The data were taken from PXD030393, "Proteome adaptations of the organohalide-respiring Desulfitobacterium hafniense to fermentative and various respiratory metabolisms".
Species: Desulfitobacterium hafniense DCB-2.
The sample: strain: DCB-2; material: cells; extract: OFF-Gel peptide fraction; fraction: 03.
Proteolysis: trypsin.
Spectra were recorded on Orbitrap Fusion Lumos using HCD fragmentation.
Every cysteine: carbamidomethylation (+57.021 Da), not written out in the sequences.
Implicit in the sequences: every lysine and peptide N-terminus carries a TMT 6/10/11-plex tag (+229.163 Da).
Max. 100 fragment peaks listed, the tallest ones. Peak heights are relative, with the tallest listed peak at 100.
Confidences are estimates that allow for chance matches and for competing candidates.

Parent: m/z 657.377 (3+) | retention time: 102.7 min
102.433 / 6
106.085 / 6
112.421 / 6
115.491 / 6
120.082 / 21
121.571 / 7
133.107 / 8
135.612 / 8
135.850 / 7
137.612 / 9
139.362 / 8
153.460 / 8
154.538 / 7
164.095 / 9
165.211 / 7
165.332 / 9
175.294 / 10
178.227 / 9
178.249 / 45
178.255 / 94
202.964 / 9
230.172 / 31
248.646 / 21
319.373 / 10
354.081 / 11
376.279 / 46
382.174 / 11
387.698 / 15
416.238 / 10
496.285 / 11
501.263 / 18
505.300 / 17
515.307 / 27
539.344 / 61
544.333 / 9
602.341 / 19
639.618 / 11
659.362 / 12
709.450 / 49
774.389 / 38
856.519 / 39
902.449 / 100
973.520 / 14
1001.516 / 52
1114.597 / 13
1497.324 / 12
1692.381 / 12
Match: GEVSGDQVIFGIYK
Estimated probability: 99%
PTMs: only the fixed ones; Molecular formula: C85[13C]8H146N18[15N]2O26; Monoisotopic mass: 1969.0926 Da; Share of listed intensity explained: 55%; Bonds covered: 11 of 13; Protein match: Pyridoxamine 5'-phosphate oxidase-related FMN-binding (Dhaf_0013, B8FXX7); Protein positions: 36-49; Protein's organism: Desulfitobacterium hafniense; Residues the ladder does not order: G1-E2, G11-I12
Fragment assignments: y1 +K = 376.279; y2 +Y = 539.344; y4 +GI = 709.450; y5 +F = 856.519; b2 +GE = 416.238; b3 +V = 515.307; b4 +S = 602.341; b5 +G = 659.362; b6 +D = 774.389; b7 +Q = 902.449; b8 +V = 1001.516; b9 +I = 1114.597; a8 = 973.520; imm F = 120.082; tag ion = 230.172